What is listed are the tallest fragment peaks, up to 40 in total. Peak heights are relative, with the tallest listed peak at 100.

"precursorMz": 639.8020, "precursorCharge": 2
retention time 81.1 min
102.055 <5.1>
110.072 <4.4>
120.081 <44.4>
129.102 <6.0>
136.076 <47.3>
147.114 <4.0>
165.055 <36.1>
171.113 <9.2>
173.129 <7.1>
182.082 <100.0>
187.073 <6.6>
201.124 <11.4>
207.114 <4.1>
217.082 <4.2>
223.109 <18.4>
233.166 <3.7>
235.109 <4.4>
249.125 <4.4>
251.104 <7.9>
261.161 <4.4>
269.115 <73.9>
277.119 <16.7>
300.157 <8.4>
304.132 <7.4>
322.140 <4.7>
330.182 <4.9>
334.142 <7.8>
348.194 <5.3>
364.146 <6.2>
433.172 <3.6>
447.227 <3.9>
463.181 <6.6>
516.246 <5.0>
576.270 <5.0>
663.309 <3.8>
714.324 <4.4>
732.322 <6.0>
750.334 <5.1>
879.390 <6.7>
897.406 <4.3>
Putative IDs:
1. IGEFESSFLSY: secure, 99%
Mods: none
Monoisotopic mass: 1277.5816 Da
Precursor error: +6.1 ppm
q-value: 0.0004
From protein: ATP synthase subunit alpha, mitochondrial (ATP1, P07251)
Protein positions: 498-508
Species: Saccharomyces cerevisiae
Stretches of unproven order: I1-G2
Annotation:
102.055 <5.1> [immonium E]
110.072 <4.4> [unknown]
120.081 <44.4> [immonium F]
129.102 <6.0> [unknown]
136.076 <47.3> [immonium Y]
147.114 <4.0> [unknown]
165.055 <36.1> [unknown]
171.113 <9.2> [b2]
173.129 <7.1> [int. LS-CO]
182.082 <100.0> [y1]
187.073 <6.6> [int. GE]
201.124 <11.4> [int. LS]
207.114 <4.1> [int. SF-CO]
217.082 <4.2> [int. ES]
223.109 <18.4> [unknown]
233.166 <3.7> [int. FL-CO]
235.109 <4.4> [int. SF]
249.125 <4.4> [int. EF-CO]
251.104 <7.9> [y2-H2O]
261.161 <4.4> [int. FL]
269.115 <73.9> [y2]
277.119 <16.7> [int. EF]
300.157 <8.4> [b3]
304.132 <7.4> [int. SSF-H2O]
322.140 <4.7> [int. SSF]
330.182 <4.9> [int. SFL-H2O]
334.142 <7.8> [int. GEF]
348.194 <5.3> [int. SFL]
364.146 <6.2> [unknown]
433.172 <3.6> [unknown]
447.227 <3.9> [b4]
463.181 <6.6> [int. GEFE]
516.246 <5.0> [unknown]
576.270 <5.0> [b5]
663.309 <3.8> [unknown]
714.324 <4.4> [unknown]
732.322 <6.0> [b7-H2O]
750.334 <5.1> [b7]
879.390 <6.7> [b8-H2O]
897.406 <4.3> [b8]

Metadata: Species sampled: Saccharomyces cerevisiae. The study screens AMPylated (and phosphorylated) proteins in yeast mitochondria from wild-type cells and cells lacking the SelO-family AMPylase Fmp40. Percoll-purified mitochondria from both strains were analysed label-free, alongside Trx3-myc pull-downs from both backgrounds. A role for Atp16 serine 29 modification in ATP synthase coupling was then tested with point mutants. Conditions of this sample: material: mitochondria; genotype: wild type; method: Orbitrap Exploris 480, DDA positive mode. The protease here was trypsin. Precursors were fragmented using HCD.